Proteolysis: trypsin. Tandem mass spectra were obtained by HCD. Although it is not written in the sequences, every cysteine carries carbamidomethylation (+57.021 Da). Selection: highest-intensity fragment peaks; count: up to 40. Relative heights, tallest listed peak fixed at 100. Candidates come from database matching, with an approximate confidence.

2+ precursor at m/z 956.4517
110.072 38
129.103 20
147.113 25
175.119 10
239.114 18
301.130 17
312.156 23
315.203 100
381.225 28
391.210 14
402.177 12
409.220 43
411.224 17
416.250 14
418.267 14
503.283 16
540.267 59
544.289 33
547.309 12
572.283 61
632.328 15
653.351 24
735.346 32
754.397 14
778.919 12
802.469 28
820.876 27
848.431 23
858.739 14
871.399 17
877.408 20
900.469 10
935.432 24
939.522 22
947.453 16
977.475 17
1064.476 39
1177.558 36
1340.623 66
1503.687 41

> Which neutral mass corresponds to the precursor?
It is 1910.889 Da, since (m/z − 1.00728) × 2 gives that value.

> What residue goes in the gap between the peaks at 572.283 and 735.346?
They sit 163.063 apart, and that matches tyrosine (Y) (residue mass 163.063).

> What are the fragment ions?
147.113 (y1); 315.203 (y3); 416.250 (y4); 503.283 (y5); 632.328 (y6); 935.432 (y9); 1064.476 (y10); 1177.558 (y11); 1340.623 (y12); 1503.687 (y13); 820.876 (y14++); 871.399 (y15++); 409.220 (b4); 572.283 (b5); 735.346 (b6); 848.431 (b7); 977.475 (b8); 129.103 (y1-H2O); 391.210 (b4-H2O); 381.225 (a4); 544.289 (a5); 947.453 (parent-H2O++); 239.114 (internal-TH); 301.130 (internal-HY); 402.177 (internal-THY); 110.072 (immonium H)

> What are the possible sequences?
GITHYYIESTDESTPAK
Certainty: near certain
Also possible: n/a

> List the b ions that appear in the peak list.
b4, b5, b6, b7 and b8.